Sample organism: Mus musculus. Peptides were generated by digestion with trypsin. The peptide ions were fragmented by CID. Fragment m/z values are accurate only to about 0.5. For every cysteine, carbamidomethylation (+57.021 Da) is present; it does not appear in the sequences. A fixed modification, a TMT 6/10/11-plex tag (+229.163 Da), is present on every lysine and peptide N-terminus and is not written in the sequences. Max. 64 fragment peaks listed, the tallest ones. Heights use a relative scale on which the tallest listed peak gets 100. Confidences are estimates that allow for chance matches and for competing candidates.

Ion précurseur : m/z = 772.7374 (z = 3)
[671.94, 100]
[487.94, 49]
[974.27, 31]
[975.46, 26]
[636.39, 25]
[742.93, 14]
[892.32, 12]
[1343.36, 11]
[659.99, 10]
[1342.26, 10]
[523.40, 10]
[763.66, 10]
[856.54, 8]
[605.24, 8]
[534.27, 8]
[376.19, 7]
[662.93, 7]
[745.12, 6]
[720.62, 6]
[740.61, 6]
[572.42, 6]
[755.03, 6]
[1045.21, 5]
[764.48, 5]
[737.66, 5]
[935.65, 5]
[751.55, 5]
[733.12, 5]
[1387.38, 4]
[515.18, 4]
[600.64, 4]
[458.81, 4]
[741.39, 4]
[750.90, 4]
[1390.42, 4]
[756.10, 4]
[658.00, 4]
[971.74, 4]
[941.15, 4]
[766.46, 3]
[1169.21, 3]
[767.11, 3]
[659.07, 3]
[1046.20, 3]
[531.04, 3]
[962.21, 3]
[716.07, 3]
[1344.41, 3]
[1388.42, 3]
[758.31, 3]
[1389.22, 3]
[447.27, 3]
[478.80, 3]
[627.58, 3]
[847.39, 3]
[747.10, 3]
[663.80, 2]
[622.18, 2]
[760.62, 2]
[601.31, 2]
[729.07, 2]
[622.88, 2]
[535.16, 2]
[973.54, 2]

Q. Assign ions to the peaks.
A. 376.19 -> y1; 447.27 -> y2; 534.27 -> y3; 605.24 -> y4; 733.12 -> y5; 974.27 -> y8; 487.94 -> y8 2+; 523.40 -> y9 2+; 531.04 -> b3; 600.64 -> b9 2+; 636.39 -> b10 2+; 1342.26 -> b11; 671.94 -> b11 2+; 856.54 -> b15 2+; 892.32 -> b16 2+; 535.16 -> y3 13C; 1343.36 -> b11 13C

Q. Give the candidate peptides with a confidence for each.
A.
1. EGDHTFINGAAPGSQASAK | 99%

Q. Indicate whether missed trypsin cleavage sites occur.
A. Count: 0.

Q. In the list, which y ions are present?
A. y1, y2, y3, y4, y5, y8 and y9.